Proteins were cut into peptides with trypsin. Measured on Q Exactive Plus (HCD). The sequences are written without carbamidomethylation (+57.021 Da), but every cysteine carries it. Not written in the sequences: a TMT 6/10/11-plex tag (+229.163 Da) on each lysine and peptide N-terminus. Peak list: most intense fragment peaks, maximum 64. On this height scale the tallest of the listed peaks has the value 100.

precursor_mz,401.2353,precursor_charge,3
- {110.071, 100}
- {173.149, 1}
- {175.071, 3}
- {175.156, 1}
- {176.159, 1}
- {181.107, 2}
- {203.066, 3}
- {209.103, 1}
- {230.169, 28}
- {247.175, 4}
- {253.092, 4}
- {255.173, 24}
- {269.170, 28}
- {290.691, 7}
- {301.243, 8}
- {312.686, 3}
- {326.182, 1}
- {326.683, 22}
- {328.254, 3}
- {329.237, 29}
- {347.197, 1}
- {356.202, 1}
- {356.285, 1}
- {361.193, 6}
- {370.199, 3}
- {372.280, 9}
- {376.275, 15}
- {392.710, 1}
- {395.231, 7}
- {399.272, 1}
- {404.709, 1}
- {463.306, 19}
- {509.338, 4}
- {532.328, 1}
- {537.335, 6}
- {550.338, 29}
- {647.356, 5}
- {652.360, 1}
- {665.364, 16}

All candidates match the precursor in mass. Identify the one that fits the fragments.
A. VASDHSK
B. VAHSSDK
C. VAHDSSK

VAHDSSK, listed as C. Series b and y, matched ions: 4 for A, 7 for B and 10 for C.

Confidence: secure, 99%
Interpreted peaks: 110.071 (imm H), 175.071 (internal-SS), 181.107 (internal-AH-CO), 203.066 (internal-DS), 209.103 (internal-AH), 230.169 (whole tag), 253.092 (internal-HD), 269.170 (b3^2), 301.243 (a1), 326.683 (b4^2), 329.237 (b1), 361.193 (b5-H2O^2), 370.199 (b5^2), 372.280 (a2), 376.275 (y1), 392.710 (y5-H2O^2), 395.231 (parent-H2O^3), 404.709 (b6-H2O^2), 463.306 (y2), 509.338 (a3), 532.328 (y3-H2O), 537.335 (b3), 550.338 (y3), 647.356 (y4-H2O), 652.360 (b4), 665.364 (y4)